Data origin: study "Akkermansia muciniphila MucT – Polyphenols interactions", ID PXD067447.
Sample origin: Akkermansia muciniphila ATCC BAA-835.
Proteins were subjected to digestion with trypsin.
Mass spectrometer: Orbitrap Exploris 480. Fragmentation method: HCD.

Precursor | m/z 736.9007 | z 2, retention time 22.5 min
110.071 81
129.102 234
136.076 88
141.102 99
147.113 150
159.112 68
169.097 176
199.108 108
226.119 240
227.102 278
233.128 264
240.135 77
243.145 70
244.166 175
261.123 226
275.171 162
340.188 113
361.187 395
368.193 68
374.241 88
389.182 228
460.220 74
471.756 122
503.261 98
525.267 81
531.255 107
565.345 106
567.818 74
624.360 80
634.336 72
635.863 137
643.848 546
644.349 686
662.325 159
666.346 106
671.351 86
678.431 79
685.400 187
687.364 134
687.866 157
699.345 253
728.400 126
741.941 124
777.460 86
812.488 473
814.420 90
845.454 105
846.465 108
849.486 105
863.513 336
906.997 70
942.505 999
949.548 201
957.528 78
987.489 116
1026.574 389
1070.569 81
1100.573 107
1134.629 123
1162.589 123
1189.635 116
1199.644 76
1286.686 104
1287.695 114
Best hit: VSPYYGQIYVRK [99%]
PTMs: none
Formula: C70H105N17O18
Calculated monoisotopic mass: 1471.7823 Da
Bond coverage: 8 of 11
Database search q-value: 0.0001
Protein match: Uncharacterized protein (Amuc_0364, B2UMZ7)
Position in protein: 199-210
Organism: Akkermansia muciniphila
Residues whose order the peaks leave open: G6-Q7, Y9-R11
Peak identities:
y1-H2O 129.102
imm Y 136.076
y1 147.113
a2 159.112
b2-H2O 169.097
y4 565.345
y10 2+ 643.848
y10 2+ iso1 644.349
y5 678.431
y11 2+ 687.364
y11 2+ iso1 687.866
y7 863.513
y8 1026.574
y9 1189.635
y10 1286.686
y10 iso1 1287.695
Probably mixed in: AAPAGYPPNYGGIPK, 2+, precursor 736.88. Ions: b3 240.135, y2 244.166, b5 368.193, b6 531.255, y8 845.454, y9 942.505, y11 1162.589